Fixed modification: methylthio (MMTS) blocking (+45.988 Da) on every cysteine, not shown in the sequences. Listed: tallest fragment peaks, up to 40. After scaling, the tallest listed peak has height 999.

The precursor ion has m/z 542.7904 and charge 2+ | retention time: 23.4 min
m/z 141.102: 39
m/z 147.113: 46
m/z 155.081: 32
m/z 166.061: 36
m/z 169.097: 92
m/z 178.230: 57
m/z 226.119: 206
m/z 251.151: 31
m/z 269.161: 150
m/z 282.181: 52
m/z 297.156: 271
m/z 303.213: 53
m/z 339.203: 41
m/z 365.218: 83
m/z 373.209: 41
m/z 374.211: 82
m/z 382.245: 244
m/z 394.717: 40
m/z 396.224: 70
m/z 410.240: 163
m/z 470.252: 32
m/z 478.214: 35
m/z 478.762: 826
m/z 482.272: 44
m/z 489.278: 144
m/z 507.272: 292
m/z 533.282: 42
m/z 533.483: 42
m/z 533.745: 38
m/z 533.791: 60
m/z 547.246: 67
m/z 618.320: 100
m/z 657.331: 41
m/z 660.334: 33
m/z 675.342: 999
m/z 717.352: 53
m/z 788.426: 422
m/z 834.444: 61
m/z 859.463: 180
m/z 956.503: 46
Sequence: AGPALGEGERK 0.99
Precursor error: -0.9 ppm
Protein's organism: Mus musculus
Neutral mass: 1083.566 Da
Assignments:
- 141.102: internal-PA-CO
- 147.113: y1
- 155.081: internal-GP
- 169.097: internal-PA
- 226.119: b3
- 269.161: a4
- 282.181: internal-PAL
- 297.156: b4
- 303.213: y2
- 339.203: internal-GPAL
- 382.245: a5
- 394.717: y7 2+
- 410.240: b5
- 470.252: y9-NH3 2+
- 478.762: y9 2+
- 489.278: y4
- 507.272: y10 2+
- 533.791: precursor-H2O 2+
- 618.320: y5
- 657.331: y6-H2O
- 675.342: y6
- 788.426: y7
- 859.463: y8

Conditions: The sample derives from Mus musculus. The peptides result from digestion with trypsin. Fragmented using HCD.